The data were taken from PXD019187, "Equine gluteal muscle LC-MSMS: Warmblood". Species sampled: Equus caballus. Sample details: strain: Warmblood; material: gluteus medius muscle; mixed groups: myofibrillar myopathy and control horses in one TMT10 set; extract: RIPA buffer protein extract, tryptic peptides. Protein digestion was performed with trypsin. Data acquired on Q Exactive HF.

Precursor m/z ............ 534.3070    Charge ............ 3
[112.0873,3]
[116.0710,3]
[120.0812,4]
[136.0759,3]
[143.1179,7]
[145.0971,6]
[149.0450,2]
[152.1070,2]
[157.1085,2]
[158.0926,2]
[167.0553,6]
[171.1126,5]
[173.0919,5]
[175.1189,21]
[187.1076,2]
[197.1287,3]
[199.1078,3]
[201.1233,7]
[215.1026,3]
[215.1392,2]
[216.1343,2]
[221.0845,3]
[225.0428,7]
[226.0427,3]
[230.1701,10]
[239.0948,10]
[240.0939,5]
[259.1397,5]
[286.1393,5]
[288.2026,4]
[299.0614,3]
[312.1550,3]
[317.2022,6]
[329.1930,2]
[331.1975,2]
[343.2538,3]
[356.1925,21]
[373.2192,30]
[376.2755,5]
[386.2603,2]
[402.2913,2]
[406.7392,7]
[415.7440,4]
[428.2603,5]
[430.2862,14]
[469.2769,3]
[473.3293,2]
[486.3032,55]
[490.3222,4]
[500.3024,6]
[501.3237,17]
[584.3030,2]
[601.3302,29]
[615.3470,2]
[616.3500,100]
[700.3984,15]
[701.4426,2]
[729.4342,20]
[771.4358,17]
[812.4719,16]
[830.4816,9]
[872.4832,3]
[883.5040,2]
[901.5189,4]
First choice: [TMT6plex]-SLADLTAVDIPTR
Confidence: 0.99
PTMs: a TMT 6/10/11-plex tag on the N-terminus
Molecular formula: C67[13C]4H122N17[15N]O23
Calculated monoisotopic mass: 1599.9035 Da
Bonds covered: 11 of 12
Neutral mass: 1599.899 Da
Residues whose order the peaks leave open: P11-T12
Peak identities:
175.1189  y1+
373.2192  y3+
486.3032  y4+
601.3302  y5+
700.3984  y6+
771.4358  y7+
872.4832  y8+
317.2022  b1+
430.2862  b2+
501.3237  b3+
616.3500  b4+
729.4342  b5+
830.4816  b6+
901.5189  b7+
157.1085  y1-H2O+
158.0926  y1-NH3+
259.1397  y2-NH3+
356.1925  y3-NH3+
469.2769  y4-NH3+
584.3030  y5-NH3+
812.4719  b6-H2O+
883.5040  b7-H2O+
402.2913  a2+
473.3293  a3+
701.4426  a5+
143.1179  int AV-CO
145.0971  int TA-CO
171.1126  int AV
173.0919  int TA
187.1076  int VD-CO
197.1287  int LT-H2O
199.1078  int PT
215.1026  int VD
215.1392  int LT
286.1393  int AVD
112.0873  immonium R-NH3
230.1701  cleaved tag